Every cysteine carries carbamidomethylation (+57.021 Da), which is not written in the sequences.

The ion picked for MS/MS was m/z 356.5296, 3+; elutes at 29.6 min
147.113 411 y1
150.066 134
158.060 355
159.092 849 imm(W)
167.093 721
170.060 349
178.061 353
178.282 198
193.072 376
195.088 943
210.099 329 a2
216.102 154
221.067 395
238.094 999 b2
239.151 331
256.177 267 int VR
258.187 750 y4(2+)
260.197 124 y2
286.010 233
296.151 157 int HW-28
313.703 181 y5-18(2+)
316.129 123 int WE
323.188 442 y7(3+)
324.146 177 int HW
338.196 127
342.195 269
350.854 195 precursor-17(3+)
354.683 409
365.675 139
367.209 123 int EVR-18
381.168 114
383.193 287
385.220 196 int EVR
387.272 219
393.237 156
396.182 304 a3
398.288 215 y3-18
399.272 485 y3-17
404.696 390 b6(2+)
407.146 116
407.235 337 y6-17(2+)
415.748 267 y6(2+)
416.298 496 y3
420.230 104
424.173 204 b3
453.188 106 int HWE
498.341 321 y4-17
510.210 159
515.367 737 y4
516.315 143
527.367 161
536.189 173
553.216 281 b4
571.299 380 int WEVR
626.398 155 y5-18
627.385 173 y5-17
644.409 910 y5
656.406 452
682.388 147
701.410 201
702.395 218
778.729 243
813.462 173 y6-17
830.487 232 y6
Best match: [Carbamyl]-GHWEVRIK (90%)
Modifications: carbamylation on the N-terminus | Molecular formula: C48H74N16O12 | Calculated mass: 1066.5672 Da | Error: -0.2 ppm | Share of listed intensity explained: 58% | Measured neutral mass: 1066.567 Da

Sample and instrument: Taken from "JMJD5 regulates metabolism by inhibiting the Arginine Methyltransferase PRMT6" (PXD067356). Species in the dataset: Homo sapiens and Mus musculus. Sample details: genotype: JMJD5 wild type. The proteins were cleaved with trypsin. How were the spectra acquired? On Orbitrap Fusion Lumos, using HCD.